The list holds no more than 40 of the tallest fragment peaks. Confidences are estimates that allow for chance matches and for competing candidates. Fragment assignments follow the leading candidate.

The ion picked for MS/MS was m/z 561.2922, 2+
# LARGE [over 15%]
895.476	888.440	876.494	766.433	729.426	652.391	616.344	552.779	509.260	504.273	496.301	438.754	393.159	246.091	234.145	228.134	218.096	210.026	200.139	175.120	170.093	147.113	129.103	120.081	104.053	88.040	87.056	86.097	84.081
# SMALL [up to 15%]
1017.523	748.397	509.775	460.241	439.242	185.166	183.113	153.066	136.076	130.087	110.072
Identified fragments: 876.494 y7 | 218.096 a2 | 129.103 y1-H2O | 729.426 y6 | 86.097 Imm-L/I | 234.145 y2 | 246.091 b2 | 120.081 Imm-F | 84.081 Imm-K-NH3 | 504.273 y8^2 | 616.344 y5 | 147.113 y1 | 393.159 b3 | 438.754 y7^2 | 104.053 Imm-M | 87.056 a1 | 888.440 b7 | 552.779 prec-NH3^2 | 460.241 y4 | 130.087 y1-NH3
Sequence: NMFIRPESK (99%)
Mods: none; Formula: C49H80N14O14S; Calculated monoisotopic mass: 1120.5699 Da; Explained intensity: 56%; Bonds covered: 7 of 8; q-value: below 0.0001; Measured neutral mass: 1120.570 Da
Likely co-fragmented peptide: NIENGVAHIR (2+), giving 175.120 y1 | 228.134 b2 | 496.301 y4 | 652.391 y6 | 766.433 y7 | 895.476 y8

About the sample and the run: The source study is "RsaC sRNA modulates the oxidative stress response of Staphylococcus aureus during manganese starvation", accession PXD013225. The sample originates from Staphylococcus aureus. Conditions of this sample: material: cytoplasmic proteins; method: label-free nanoLC-MS/MS. Peptides were generated by digestion with trypsin.